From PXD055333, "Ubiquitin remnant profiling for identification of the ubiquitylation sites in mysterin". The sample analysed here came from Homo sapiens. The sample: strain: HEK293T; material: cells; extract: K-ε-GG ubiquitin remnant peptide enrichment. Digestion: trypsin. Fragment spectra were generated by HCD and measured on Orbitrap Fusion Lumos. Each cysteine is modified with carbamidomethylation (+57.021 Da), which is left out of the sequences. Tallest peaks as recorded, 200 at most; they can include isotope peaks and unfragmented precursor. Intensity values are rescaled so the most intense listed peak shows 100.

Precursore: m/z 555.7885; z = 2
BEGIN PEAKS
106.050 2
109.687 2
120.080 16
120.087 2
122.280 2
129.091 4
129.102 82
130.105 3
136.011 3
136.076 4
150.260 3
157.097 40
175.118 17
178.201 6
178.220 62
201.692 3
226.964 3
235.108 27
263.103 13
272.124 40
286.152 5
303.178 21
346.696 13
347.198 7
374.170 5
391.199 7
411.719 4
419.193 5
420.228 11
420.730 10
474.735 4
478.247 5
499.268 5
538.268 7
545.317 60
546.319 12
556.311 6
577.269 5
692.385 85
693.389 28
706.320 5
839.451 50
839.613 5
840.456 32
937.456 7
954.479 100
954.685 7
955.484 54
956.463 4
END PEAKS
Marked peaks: y(1) = 175.118, y(2) = 303.178, y(3) = 545.317, y(4) = 692.385, y(4)^2 = 346.696, y(5) = 839.451, y(5)^2 = 420.228, y(6) = 954.479, b(2) = 157.097, b(3) = 272.124, b(4) = 419.193, y(2)-17 = 286.152, y(5)-17^2 = 411.719, y(6)-17 = 937.456, a(2) = 129.102, a(4) = 391.199, DF-28 internal = 235.108, DF internal = 263.103, imm. F = 120.080, a(2) 13C = 130.105, y(4)^2 13C = 347.198, y(5)^2 13C = 420.730, y(3) 13C = 546.319, y(4) 13C = 693.389, y(5) 13C = 840.456, y(6) 13C = 955.484
Best hit: GVDFFK(+114.04)QR, 0.99
PTMs: a diglycine remnant of ubiquitin on K6
Molecular formula: C50H75N15O14
Calculated mass: 1109.5618 Da
Precursor error: +0.6 ppm
Intensity explained: 83%
Taxon: Homo sapiens